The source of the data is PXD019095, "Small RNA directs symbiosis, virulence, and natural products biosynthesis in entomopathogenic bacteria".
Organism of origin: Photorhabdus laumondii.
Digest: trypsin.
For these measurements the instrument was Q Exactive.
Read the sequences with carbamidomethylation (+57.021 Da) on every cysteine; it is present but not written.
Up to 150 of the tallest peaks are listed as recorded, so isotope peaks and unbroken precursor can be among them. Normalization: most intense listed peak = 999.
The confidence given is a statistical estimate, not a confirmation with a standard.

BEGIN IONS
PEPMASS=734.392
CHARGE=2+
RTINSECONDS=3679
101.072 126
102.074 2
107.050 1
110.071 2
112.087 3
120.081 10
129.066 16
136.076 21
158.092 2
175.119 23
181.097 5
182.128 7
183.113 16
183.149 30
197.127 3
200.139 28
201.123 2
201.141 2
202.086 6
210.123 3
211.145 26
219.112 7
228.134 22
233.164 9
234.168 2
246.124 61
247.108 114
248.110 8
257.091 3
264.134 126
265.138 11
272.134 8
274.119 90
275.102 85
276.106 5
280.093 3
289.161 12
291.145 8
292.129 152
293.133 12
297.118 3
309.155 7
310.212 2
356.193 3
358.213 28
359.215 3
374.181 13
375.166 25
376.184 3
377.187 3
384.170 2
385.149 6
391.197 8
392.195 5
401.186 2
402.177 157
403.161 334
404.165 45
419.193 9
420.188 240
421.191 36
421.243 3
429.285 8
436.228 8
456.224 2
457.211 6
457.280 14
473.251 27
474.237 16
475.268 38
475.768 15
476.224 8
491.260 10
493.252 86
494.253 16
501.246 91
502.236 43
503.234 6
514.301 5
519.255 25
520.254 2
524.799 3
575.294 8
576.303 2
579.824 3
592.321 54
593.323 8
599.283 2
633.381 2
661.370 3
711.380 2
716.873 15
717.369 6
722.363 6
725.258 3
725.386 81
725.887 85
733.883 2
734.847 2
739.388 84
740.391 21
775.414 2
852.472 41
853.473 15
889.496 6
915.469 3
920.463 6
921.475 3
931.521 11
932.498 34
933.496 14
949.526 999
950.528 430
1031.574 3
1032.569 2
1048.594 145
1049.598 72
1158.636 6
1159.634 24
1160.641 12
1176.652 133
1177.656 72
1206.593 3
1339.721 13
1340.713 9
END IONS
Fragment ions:
a1	101.07
a1 isotope	102.07
imm. R-NH3	112.09
imm. F	120.08
imm. Y	136.08
y1-NH3	158.09
y1	175.12
internal-PL-CO	183.15
internal-VP	197.13
internal-QV-CO	200.14
internal-QV-CO isotope	201.14
internal-PL	211.15
internal-QV	228.13
a2	264.13
a2 isotope	265.14
y2-NH3	272.13
b2-H2O	274.12
b2-NH3	275.10
b2-NH3 isotope	276.11
y2	289.16
b2	292.13
b2 isotope	293.13
internal-VPL	310.21
internal-PLF	358.21
internal-PLF isotope	359.22
internal-YQV	391.20
a3	392.20
b3-H2O	402.18
b3-NH3	403.16
b3-NH3 isotope	404.17
b3	420.19
b3 isotope	421.19
y3	436.23
internal-VPLF	457.28
y8²⁺	475.27
y8²⁺ isotope	475.77
y4-NH3	476.22
a4	491.26
y4	493.25
y4 isotope	494.25
b4-H2O	501.25
internal-PLFVG	514.30
b4	519.26
b4 isotope	520.25
y9²⁺	524.80
y5-NH3	575.29
y5-NH3 isotope	576.30
y5	592.32
y5 isotope	593.32
b5-NH3	599.28
internal-PLFVGF	661.37
b6-H2O	711.38
y6-NH3	722.36
precursor-H2O²⁺	725.39
precursor-H2O²⁺ isotope	725.89
y6	739.39
y6 isotope	740.39
y7	852.47
y7 isotope	853.47
y8-NH3	932.50
y8-NH3 isotope	933.50
y8	949.53
y8 isotope	950.53
y9-NH3	1031.57
y9-NH3 isotope	1032.57
y9	1048.59
y9 isotope	1049.60
y10-NH3	1159.63
y10-NH3 isotope	1160.64
y10	1176.65
y10 isotope	1177.66
y11	1339.72
y11 isotope	1340.71
Top candidate: QYQVPLFVGFNR
Est. probability: 0.99
Modified residues: none; Molecular formula: C70H102N18O17; Explained intensity: 89%; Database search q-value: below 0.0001; Protein: Inositol 2-dehydrogenase (iolG, A0A6L9JH77); Position in protein: 110-121; Species: Photorhabdus laumondii; Order not fixed by the main ion series: none